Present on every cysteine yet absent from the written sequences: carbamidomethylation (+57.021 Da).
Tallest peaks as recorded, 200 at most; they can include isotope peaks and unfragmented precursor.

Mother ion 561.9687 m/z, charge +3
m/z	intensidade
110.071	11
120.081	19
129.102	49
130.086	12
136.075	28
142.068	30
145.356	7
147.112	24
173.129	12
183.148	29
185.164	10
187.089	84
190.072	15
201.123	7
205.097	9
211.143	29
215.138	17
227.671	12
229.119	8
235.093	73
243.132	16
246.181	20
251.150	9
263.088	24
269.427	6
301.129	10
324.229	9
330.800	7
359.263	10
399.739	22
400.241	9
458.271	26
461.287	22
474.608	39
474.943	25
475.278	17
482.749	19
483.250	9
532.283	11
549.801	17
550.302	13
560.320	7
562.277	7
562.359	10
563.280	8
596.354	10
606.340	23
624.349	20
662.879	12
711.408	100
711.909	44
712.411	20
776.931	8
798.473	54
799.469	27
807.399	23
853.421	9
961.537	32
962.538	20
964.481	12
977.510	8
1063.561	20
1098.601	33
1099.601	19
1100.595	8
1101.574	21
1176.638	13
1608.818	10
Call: MMPIIHYPNEVIVK, confident
PTMs: none; Calculated mass: 1682.8888 Da; Precursor mass error: -2.7 ppm; Intensity explained: 67%; Bond coverage: 10 of 13; From protein: NAD(P)H oxidoreductase RTN4IP1, mitochondrial (RTN4IP1, Q8WWV3); Precursor neutral mass: 1682.884 Da; Termini: one end was not made by the enzyme; Order not fixed by the main ion series: P8-V11
Fragment matches: y12^2 711.41 | a2 235.09 | y7 798.47 | y1-18 129.10 | y12^2 13C 711.91 | y12^3 474.61 | y9 1098.60 | y8 961.54 | internal PI 211.14 | internal PI-28 183.15 | imm(Y) 136.08 | y7 13C 799.47 | y12^3 13C 474.94 | b2 263.09 | y1 147.11 | y10^2 606.34 | internal PIIH 461.29 | y7^2 399.74 | internal PIIHY 624.35 | y2 246.18 | y12^2 13C2 712.41 | y8 13C 962.54 | y9 13C 1099.60 | y9^2 549.80 | y12^3 13C2 475.28 | y9^2 13C 550.30 | y1-17 130.09 | y11^2 662.88 | imm(H) 110.07 | y3 359.26 | internal HY 301.13 | internal IH 251.15 | y7^2 13C 400.24 | internal PII 324.23 | internal EV 229.12 | y13^2 776.93 | y9 13C2 1100.60 | internal EV-28 201.12

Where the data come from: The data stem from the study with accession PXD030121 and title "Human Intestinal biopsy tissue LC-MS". Material from Homo sapiens was analysed. Sample details: material: colon biopsy tissue; clinical group: severe ulcerative colitis; treatment: none (no infliximab history). Proteolysis was carried out with trypsin. Fragment spectra were generated by HCD and measured on Orbitrap Exploris 480.